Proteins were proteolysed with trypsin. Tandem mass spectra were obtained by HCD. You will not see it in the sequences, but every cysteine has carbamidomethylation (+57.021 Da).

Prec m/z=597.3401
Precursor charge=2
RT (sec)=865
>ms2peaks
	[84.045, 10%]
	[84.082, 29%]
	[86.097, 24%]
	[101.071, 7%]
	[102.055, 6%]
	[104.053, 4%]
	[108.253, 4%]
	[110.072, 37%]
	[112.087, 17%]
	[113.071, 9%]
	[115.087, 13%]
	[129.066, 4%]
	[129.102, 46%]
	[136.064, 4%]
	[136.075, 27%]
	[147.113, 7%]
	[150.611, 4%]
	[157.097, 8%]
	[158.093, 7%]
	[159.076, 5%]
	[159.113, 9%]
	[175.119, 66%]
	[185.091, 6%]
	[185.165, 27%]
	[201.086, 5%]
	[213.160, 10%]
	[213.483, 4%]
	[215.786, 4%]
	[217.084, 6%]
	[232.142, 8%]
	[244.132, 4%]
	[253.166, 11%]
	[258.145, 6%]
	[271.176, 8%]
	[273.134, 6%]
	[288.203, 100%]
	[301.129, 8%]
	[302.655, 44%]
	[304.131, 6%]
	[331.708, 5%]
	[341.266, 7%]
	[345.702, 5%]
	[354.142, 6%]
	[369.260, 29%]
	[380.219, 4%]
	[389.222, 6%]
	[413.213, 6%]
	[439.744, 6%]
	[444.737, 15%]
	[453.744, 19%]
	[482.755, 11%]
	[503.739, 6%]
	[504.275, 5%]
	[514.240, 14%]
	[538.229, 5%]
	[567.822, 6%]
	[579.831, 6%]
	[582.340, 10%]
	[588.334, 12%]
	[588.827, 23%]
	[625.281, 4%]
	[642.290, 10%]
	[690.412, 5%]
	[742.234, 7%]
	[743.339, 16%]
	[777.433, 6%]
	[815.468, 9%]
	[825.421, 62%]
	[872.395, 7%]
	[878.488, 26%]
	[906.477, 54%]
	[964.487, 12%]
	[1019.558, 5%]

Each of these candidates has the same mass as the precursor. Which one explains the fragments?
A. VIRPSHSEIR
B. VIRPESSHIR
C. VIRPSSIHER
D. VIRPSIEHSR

A

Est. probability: 99%
Ions assigned:
* 175.119 = y1+
* 288.203 = y2+
* 504.275 = y4+
* 825.421 = y7+
* 413.213 = y7++
* 213.160 = b2+
* 369.260 = b3+
* 690.412 = b6+
* 345.702 = b6++
* 777.433 = b7+
* 389.222 = b7++
* 906.477 = b8+
* 453.744 = b8++
* 1019.558 = b9+
* 158.093 = y1-NH3+
* 271.176 = y2-NH3+
* 964.487 = y8-NH3+
* 482.755 = y8-NH3++
* 380.219 = b7-H2O++
* 444.737 = b8-H2O++
* 185.165 = a2+
* 341.266 = a3+
* 878.488 = a8+
* 588.334 = precursor-H2O++
* 588.827 = precursor-NH3++
* 157.097 = internal-PS-CO
* 185.091 = internal-PS
* 217.084 = internal-SE
* 354.142 = internal-HSE
* 538.229 = internal-PSHSE
* 84.045 = immonium E-H2O
* 86.097 = immonium L/I
* 102.055 = immonium E
* 110.072 = immonium H
* 112.087 = immonium R-NH3